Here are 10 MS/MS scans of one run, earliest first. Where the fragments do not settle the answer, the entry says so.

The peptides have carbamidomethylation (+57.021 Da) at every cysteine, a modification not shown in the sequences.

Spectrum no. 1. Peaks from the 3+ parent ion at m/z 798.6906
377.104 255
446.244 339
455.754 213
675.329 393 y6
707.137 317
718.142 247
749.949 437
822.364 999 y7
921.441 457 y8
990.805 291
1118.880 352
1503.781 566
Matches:
* TAENNGDVTQNSNQVM(ox)NDIGEK (60%)
* none of these (40%)
Precursor neutral mass: 2393.050 Da

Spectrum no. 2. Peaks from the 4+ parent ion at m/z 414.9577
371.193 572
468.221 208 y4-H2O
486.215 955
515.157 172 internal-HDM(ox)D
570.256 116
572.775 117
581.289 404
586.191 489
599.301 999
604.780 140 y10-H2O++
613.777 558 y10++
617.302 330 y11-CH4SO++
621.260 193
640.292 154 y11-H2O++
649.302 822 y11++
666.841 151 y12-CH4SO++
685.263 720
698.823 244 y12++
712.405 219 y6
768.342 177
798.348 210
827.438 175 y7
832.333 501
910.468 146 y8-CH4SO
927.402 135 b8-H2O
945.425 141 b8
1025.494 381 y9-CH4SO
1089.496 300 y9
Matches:
* LFVAHDM(ox)DLIDHSK (90%)
PTMs: oxidation on M7
Theoretical neutral mass: 1655.7977 Da
Share of listed intensity explained: 44%
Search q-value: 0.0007
Precursor neutral mass: 1655.802 Da

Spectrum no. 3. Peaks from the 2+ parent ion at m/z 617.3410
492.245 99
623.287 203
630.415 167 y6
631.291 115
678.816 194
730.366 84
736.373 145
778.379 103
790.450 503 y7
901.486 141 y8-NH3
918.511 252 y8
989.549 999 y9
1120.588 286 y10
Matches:
* IMAQCSAVLLK (99%)
PTMs: only the fixed ones
Theoretical neutral mass: 1232.6621 Da
Share of listed intensity explained: 71%
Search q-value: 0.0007
Precursor neutral mass: 1232.667 Da

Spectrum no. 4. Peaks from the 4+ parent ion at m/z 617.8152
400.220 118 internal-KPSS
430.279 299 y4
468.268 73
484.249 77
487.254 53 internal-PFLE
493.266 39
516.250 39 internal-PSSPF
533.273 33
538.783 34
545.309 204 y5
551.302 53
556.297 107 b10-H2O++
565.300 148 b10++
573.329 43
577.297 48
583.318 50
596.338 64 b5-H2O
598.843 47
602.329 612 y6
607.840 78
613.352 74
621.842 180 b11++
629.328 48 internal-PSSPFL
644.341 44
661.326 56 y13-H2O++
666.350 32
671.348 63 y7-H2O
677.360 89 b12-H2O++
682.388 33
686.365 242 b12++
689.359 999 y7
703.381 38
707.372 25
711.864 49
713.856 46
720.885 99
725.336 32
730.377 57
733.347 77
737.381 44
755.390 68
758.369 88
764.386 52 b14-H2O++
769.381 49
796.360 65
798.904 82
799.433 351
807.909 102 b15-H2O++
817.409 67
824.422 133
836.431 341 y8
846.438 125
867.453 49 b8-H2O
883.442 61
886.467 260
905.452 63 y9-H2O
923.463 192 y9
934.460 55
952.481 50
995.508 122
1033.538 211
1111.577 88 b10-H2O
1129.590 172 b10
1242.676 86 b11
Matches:
* EKEVKPSSPFLESSSFSGDAALR (90%)
PTMs: none
Theoretical neutral mass: 2467.2231 Da
Share of listed intensity explained: 60%
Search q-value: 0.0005
Precursor neutral mass: 2467.232 Da

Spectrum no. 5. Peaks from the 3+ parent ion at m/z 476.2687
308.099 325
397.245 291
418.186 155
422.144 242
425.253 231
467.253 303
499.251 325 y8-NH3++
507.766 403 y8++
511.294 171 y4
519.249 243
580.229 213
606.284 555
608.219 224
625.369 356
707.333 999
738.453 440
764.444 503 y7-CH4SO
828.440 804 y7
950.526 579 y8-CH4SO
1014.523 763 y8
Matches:
* LTVVWGM(ox)INHLK (90%)
PTMs: oxidation on M7
Theoretical neutral mass: 1425.7802 Da
Share of listed intensity explained: 44%
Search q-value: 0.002
Precursor neutral mass: 1425.784 Da

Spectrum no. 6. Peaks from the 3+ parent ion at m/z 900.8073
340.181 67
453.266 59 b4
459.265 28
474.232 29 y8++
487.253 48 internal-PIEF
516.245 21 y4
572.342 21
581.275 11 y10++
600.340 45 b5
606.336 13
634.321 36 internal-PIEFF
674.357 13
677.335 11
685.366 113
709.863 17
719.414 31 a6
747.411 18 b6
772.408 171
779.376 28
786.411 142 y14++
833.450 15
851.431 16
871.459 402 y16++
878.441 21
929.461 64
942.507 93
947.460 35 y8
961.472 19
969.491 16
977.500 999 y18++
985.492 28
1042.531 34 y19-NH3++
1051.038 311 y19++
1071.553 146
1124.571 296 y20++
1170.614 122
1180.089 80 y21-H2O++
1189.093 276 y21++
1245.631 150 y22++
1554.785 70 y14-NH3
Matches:
* LPIEFFPDGIPVTIVDTSSRPEDR (90%)
PTMs: none
Theoretical neutral mass: 2699.3806 Da
Share of listed intensity explained: 75%
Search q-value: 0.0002
Precursor neutral mass: 2699.400 Da

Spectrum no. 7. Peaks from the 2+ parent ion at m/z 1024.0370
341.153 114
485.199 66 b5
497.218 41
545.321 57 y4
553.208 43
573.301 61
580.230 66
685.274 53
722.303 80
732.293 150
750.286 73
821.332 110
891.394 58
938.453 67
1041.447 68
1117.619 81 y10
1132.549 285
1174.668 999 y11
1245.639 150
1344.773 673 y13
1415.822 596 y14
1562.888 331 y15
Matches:
* GSPNEFAGIGSTSALLWLAR (90%)
PTMs: none
Theoretical neutral mass: 2046.0534 Da
Share of listed intensity explained: 66%
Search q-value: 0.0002
Precursor neutral mass: 2046.059 Da

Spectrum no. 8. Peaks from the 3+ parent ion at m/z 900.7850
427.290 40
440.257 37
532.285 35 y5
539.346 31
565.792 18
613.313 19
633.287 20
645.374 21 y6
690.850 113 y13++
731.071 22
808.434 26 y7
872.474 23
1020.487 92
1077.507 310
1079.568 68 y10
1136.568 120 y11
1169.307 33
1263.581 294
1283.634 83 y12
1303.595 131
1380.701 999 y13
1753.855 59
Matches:
* STFDMSLPTQIVPFGPSSYLSAQAR (90%)
PTMs: none
Theoretical neutral mass: 2699.3265 Da
Share of listed intensity explained: 56%
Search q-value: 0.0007
Precursor neutral mass: 2699.333 Da

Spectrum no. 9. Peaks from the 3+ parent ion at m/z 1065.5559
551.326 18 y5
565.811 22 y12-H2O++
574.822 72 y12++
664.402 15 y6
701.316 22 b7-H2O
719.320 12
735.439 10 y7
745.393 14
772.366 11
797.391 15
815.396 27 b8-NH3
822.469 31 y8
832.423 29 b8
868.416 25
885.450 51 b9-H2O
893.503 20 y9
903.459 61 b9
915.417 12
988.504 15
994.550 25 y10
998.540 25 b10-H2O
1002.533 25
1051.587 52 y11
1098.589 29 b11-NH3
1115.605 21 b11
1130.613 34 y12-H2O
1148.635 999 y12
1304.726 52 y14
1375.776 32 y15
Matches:
* GFATIDNLALVNVEGTGM(ox)AGVPGTASAIFSAVK (90%)
PTMs: oxidation on M18
Theoretical neutral mass: 3193.6329 Da
Share of listed intensity explained: 93%
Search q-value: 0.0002
Precursor neutral mass: 3193.646 Da

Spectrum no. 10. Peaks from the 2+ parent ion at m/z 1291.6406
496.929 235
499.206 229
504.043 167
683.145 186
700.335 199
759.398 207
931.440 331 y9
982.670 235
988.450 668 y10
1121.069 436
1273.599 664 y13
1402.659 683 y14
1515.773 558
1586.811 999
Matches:
* EITPDPLTEALESVVGGDNDQLGGR (60%)
* none of these (40%)
Precursor neutral mass: 2581.267 Da

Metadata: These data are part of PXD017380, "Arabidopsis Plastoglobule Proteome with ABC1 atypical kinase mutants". Sample origin: Arabidopsis thaliana. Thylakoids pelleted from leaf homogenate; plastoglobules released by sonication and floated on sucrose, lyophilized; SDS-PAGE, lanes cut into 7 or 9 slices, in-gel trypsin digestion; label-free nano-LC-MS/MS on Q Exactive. Sample conditions: strain: Col-0; time: 2.5 weeks growth; medium: soil, 16 hour photoperiod. Proteolytic enzyme: trypsin. Spectra were acquired on Q Exactive.